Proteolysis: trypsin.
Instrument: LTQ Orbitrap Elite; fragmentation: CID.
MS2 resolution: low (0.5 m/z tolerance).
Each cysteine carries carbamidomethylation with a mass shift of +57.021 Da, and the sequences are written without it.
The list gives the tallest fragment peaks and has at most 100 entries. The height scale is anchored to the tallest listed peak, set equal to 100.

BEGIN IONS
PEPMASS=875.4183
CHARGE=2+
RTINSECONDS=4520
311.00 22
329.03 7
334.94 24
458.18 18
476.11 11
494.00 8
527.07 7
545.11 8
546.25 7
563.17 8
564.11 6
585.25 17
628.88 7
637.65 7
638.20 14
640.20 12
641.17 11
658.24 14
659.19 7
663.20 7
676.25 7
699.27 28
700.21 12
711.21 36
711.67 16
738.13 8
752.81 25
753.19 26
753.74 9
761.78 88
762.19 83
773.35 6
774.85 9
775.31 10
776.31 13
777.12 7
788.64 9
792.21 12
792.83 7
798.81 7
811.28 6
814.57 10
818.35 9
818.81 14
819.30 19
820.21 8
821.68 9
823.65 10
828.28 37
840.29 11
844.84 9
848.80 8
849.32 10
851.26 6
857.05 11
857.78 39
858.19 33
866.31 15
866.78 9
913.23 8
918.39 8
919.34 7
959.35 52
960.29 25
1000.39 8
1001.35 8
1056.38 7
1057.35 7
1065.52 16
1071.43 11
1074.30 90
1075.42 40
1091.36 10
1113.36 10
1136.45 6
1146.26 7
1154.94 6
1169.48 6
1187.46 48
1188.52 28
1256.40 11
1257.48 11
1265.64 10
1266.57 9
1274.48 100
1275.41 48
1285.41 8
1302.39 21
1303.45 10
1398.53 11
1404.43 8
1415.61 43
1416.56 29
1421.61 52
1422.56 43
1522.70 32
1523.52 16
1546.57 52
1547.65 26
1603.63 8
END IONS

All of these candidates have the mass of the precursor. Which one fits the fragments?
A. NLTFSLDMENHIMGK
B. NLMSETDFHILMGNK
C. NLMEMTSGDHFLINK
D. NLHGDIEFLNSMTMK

Answer: A

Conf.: secure
Assignments: {"y(5)": 585.25, "y(6)": 699.27, "y(7)": 828.28, "y(8)": 959.35, "y(9)": 1074.30, "y(10)": 1187.46, "y(11)": 1274.48, "y(11)^2": 637.65, "y(12)": 1421.61, "y(12)^2": 711.21, "y(13)": 1522.70, "y(13)^2": 761.78, "y(14)^2": 818.35, "b(3)": 329.03, "b(4)": 476.11, "b(5)": 563.17, "b(6)": 676.25, "b(11)": 1302.39, "b(12)": 1415.61, "b(13)": 1546.57, "b(14)": 1603.63, "y(7)-NH3": 811.28, "y(9)-H2O": 1056.38, "y(9)-NH3": 1057.35, "y(10)-H2O": 1169.48, "y(11)-H2O^2": 628.88, "b(3)-H2O": 311.00, "b(4)-H2O": 458.18, "b(5)-H2O": 545.11, "b(6)-H2O": 658.24, "b(7)-H2O": 773.35, "b(11)-NH3": 1285.41, "b(12)-NH3": 1398.53, "precursor-H2O^2": 866.31, "y(6)+i": 700.21, "y(8)+i": 960.29, "y(9)+i": 1075.42, "y(10)+i": 1188.52, "y(11)+i": 1275.41, "b(11)+i": 1303.45, "b(12)+i": 1416.56, "y(12)+i": 1422.56, "y(13)+i": 1523.52, "b(13)+i": 1547.65}